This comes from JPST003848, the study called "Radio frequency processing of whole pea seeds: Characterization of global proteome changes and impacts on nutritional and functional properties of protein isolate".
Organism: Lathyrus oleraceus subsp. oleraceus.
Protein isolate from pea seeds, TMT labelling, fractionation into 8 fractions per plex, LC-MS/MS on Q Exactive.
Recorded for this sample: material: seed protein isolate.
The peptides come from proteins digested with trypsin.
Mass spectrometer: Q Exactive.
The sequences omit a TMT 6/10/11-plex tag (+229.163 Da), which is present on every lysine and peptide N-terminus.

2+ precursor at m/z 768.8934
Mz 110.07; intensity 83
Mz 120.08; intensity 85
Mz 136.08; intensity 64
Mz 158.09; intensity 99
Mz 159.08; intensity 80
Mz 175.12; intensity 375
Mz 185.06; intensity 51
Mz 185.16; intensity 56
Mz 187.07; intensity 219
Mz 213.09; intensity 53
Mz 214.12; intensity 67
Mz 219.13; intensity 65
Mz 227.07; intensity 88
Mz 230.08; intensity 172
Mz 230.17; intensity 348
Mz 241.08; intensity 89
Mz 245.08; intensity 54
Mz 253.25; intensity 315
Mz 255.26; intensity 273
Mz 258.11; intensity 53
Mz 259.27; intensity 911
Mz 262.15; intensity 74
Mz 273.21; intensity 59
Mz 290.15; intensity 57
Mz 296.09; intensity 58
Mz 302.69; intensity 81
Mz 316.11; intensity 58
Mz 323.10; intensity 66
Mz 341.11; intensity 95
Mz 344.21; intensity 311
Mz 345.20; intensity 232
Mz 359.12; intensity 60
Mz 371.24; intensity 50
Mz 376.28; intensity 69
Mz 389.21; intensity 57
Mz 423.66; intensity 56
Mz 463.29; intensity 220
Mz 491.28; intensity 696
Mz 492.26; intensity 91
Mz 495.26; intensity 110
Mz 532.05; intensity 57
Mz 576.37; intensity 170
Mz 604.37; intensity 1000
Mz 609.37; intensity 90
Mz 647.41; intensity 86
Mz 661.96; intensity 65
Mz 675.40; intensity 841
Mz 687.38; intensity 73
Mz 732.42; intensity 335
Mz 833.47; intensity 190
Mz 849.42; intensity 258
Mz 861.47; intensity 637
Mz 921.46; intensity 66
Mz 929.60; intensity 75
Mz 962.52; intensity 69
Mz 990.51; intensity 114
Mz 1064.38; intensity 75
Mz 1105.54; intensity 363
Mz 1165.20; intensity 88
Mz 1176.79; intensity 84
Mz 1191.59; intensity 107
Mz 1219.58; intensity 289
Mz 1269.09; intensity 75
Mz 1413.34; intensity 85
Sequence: NFLAGEEDNVIS
Confidence in the match: secure, 99%
Runners-up: none
Mods: only the fixed ones | Formula: C64[13C]4H106N15[15N]O24 | Monoisotopic mass: 1535.7670 Da | Precursor mass error: +3.4 ppm | Intensity explained: 60% | Backbone bonds with an ion: 10 of 11 | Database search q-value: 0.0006 | Neutral mass: 1535.772 Da
Annotated peaks: {"F immonium": 120.08, "int. GE-CO": 159.08, "int. GE": 187.07, "int. NV": 214.12, "y2": 219.13, "int. ED-H2O": 227.07, "int. DN": 230.08, "intact tag": 230.17, "int. ED": 245.08, "int. AGE": 258.11, "int. GEE": 316.11, "int. EDN-H2O": 341.11, "b1": 344.21, "int. EDN": 359.12, "a2": 463.29, "b2": 491.28, "a3": 576.37, "b3": 604.37, "a4": 647.41, "b4": 675.40, "b5": 732.42, "a6": 833.47, "b6": 861.47, "a7": 962.52, "b7": 990.51, "b8": 1105.54, "a9": 1191.59, "b9": 1219.58}